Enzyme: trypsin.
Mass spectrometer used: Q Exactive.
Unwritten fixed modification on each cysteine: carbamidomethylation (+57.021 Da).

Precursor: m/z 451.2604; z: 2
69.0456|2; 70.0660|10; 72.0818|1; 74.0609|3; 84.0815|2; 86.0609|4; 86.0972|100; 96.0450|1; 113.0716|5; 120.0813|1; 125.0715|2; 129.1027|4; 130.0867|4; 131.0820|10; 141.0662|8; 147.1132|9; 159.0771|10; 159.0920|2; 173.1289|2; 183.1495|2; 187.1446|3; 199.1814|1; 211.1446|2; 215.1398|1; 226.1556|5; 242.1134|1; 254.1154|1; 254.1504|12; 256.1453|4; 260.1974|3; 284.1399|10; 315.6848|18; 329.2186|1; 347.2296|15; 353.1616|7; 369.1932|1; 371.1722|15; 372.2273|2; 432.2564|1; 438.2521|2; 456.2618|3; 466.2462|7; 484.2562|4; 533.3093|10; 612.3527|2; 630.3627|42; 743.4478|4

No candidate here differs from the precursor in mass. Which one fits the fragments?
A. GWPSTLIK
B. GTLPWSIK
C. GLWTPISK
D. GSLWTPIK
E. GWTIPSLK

Answer: B (GTLPWSIK). Match counts for b and y ions: 2 for A, 9 for B, 2 for C, 2 for D and 3 for E.

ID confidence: 0.99
Peak annotations: 147.1132 = y1 | 260.1974 = y2 | 347.2296 = y3 | 533.3093 = y4 | 630.3627 = y5 | 315.6848 = y5++ | 743.4478 = y6 | 372.2273 = y6++ | 159.0771 = b2 | 129.1027 = y1-H2O | 130.0867 = y1-NH3 | 329.2186 = y3-H2O | 612.3527 = y5-H2O | 141.0662 = b2-H2O | 254.1504 = b3-H2O | 131.0820 = a2 | 183.1495 = LP-CO internal | 187.1446 = TL-CO internal | 211.1446 = LP internal | 215.1398 = TL internal | 256.1453 = PW-CO internal | 284.1399 = PW internal | 353.1616 = PWS-H2O internal | 371.1722 = PWS internal | 484.2562 = LPWS internal | 70.0660 = Imm-P | 74.0609 = Imm-T | 84.0815 = Imm-K-NH3 | 86.0972 = Imm-L/I | 159.0920 = Imm-W